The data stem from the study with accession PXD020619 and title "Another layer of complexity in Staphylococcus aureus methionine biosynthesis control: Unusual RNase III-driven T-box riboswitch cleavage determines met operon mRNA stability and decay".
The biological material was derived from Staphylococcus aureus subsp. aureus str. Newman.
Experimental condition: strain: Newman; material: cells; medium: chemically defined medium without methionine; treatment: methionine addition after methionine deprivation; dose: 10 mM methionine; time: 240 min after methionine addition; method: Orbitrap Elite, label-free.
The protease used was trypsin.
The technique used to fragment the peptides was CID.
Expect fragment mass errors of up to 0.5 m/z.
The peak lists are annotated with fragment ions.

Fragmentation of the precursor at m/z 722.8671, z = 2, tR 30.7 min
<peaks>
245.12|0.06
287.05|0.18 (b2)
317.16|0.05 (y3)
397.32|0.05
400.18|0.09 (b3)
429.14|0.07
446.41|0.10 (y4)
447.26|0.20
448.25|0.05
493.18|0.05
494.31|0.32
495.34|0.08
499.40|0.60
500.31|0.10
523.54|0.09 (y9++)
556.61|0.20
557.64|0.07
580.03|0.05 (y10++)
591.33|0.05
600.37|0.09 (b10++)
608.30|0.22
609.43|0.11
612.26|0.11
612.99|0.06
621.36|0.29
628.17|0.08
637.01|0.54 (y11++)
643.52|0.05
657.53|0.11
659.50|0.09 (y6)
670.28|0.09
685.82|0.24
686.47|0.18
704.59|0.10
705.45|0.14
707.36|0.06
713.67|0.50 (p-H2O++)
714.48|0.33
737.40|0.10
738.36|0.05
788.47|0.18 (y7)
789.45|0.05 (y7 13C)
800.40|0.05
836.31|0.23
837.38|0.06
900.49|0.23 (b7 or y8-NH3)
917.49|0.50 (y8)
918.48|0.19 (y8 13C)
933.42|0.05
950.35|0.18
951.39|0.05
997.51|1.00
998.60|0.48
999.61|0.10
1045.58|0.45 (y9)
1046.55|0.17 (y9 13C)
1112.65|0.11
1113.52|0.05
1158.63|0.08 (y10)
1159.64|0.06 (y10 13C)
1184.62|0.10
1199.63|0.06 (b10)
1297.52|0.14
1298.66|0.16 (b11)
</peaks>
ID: [Carbamidomethyl]-DNLKEENVEAVK
How sure: 55%
Other candidates: D[Carbamidomethyl]NLKEENVEAVK (35%)
From protein: Formate--tetrahydrofolate ligase (fhs, A6QHR5)
Protein's organism: Staphylococcus aureus
Precursor neutral mass: 1443.720 Da